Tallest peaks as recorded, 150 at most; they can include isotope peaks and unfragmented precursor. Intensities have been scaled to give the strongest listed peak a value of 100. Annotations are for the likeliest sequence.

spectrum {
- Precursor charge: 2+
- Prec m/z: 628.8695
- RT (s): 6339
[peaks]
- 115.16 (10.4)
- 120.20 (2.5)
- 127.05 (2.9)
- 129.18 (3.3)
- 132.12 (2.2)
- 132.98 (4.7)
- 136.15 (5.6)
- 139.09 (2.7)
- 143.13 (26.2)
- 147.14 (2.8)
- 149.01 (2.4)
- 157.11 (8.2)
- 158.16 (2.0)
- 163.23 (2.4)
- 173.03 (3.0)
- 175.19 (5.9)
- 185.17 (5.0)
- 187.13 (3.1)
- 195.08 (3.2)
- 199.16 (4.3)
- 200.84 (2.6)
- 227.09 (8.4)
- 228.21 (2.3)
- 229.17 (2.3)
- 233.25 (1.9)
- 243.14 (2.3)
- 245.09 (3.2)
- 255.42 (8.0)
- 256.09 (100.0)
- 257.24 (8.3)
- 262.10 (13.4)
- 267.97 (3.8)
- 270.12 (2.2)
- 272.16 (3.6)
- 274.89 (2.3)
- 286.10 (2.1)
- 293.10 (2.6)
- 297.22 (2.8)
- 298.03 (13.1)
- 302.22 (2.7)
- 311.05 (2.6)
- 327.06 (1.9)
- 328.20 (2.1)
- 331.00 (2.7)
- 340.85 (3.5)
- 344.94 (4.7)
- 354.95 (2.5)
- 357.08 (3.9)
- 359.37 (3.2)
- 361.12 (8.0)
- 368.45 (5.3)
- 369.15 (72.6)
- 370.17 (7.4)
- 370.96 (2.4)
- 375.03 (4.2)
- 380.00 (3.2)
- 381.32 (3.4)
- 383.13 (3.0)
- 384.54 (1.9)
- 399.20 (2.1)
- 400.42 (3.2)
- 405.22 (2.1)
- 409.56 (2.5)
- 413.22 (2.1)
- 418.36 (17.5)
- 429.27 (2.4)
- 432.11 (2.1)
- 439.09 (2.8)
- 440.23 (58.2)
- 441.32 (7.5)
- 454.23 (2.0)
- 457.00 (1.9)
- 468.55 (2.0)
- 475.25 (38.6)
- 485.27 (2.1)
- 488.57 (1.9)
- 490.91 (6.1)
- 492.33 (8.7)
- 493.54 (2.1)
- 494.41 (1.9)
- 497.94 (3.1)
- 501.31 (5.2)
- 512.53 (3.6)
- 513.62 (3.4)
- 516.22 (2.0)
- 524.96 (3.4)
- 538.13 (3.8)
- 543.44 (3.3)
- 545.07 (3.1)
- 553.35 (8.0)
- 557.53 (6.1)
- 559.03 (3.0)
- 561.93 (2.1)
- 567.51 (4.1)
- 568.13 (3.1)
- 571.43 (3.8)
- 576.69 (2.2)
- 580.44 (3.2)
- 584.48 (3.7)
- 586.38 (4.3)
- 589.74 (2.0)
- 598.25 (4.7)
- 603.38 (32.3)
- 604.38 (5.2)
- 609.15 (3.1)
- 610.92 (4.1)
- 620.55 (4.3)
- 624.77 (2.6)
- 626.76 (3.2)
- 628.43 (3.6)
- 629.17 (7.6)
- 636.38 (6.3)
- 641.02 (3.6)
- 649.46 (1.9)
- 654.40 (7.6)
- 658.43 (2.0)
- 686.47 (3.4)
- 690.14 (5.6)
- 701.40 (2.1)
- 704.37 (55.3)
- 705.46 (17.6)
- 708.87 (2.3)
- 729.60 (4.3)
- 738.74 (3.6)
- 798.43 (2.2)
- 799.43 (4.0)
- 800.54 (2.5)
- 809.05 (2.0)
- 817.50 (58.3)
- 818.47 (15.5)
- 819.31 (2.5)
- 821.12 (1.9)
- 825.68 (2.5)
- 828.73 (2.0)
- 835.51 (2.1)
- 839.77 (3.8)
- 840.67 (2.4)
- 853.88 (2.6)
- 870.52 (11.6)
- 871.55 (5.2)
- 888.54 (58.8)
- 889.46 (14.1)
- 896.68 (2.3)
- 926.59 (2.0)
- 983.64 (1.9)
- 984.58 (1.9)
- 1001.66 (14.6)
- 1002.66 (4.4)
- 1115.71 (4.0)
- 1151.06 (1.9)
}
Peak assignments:
| m/z | ion |
|---|---|
| 115.16 | a1 |
| 143.13 | b1 |
| 157.11 | y1-H2O |
| 175.19 | y1 |
| 256.09 | b2 |
| 262.10 | y2 |
| 361.12 | y3 |
| 369.15 | b3 |
| 370.17 | b3 isotope |
| 418.36 | y4 |
| 440.23 | b4 |
| 441.32 | b4 isotope |
| 475.25 | y5 |
| 492.33 | y10-H2O^2 |
| 553.35 | b5 |
| 603.38 | y6 |
| 604.38 | y6 isotope |
| 636.38 | b6-H2O |
| 654.40 | b6 |
| 704.37 | y7 |
| 705.46 | y7 isotope |
| 799.43 | y8-H2O |
| 800.54 | y8-H2O isotope |
| 817.50 | y8 |
| 818.47 | y8 isotope |
| 870.52 | y9-H2O |
| 888.54 | y9 |
| 889.46 | y9 isotope |
| 1001.66 | y10 |
| 1002.66 | y10 isotope |
Sequence: (carb)-VLLALTQGGVSR [fairly confident, 90%]
Modifications: carbamylation on the N-terminus
Molecular formula: C54H97N17O17
Calculated mass: 1255.7248 Da
Precursor error: -0.3 ppm
Explained intensity: 64%
Cleavages seen: 11 of 11
Neutral mass: 1255.724 Da
Order taken from the database: none

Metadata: Taxonomy: Methylorubrum extorquens PA1. Sample details: strain: PA1; material: bacterial cells. Protease used: trypsin. These are HCD spectra acquired on Orbitrap Fusion. MS2 resolution: low (0.5 m/z tolerance).